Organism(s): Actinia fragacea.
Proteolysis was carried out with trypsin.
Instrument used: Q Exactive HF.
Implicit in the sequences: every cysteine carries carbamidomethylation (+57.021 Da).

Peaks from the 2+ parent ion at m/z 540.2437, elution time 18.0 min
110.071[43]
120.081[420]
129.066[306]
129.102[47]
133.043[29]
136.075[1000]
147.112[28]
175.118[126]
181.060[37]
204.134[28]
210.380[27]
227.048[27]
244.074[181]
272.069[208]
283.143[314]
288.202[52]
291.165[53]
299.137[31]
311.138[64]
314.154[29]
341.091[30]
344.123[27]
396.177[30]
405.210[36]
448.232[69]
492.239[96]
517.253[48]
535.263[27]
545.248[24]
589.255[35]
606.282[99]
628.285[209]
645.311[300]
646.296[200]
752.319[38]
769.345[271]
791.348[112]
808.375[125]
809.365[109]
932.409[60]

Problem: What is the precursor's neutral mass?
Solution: It comes to 1078.473 Da, via (m/z − 1.00728) × 2.

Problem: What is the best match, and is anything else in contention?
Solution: FYYNSNSGK (99%)

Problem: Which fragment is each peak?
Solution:
147.112 y1
204.134 y2
291.165 y3
405.210 y4
492.239 y5
606.282 y6
769.345 y7
932.409 y8
311.138 b2
129.102 y1-H2O
589.255 y6-NH3
752.319 y7-NH3
283.143 a2
120.081 imm. F
136.075 imm. Y

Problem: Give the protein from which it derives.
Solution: BPTI/Kunitz domain-containing protein-like (LOC116302195, A0A6P8IKU1, Actinia tenebrosa), residues 58 to 66.

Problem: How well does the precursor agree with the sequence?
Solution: m/z (calc) = 540.2433; error = +0.8 ppm.

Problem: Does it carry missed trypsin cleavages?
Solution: Missed sites: 0.

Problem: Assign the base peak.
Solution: Assignment for m/z 136.075: imm. Y, i.e. the immonium ion of tyrosine.